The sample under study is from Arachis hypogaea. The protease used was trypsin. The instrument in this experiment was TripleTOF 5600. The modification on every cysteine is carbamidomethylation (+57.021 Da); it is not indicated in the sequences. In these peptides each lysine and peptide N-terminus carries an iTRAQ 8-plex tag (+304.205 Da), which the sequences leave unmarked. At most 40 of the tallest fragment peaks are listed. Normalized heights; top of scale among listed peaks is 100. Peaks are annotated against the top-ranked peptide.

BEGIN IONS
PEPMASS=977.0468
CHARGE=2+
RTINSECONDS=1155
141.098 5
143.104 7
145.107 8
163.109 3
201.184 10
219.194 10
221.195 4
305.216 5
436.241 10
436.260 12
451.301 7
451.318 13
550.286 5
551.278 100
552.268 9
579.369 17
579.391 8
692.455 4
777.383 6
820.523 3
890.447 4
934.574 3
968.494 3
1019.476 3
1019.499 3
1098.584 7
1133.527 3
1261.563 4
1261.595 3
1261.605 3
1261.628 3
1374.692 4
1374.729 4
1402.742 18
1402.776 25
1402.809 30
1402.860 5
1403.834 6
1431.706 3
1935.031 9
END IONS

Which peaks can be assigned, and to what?
- 451.318: y1
- 579.369: y3
- 692.455: y4
- 820.523: y5
- 934.574: y6
- 1402.776: y10
- 436.260: b1
- 551.278: b2
- 777.383: b4
- 890.447: b5
- 1019.499: b6
- 1133.527: b7
- 1261.605: b8
- 1374.692: b9
- 1431.706: b10

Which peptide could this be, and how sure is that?
MDPELENQIGAK [0.99]

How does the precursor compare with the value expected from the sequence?
Since the calculated m/z is 977.0322, the error works out to +14.9 ppm.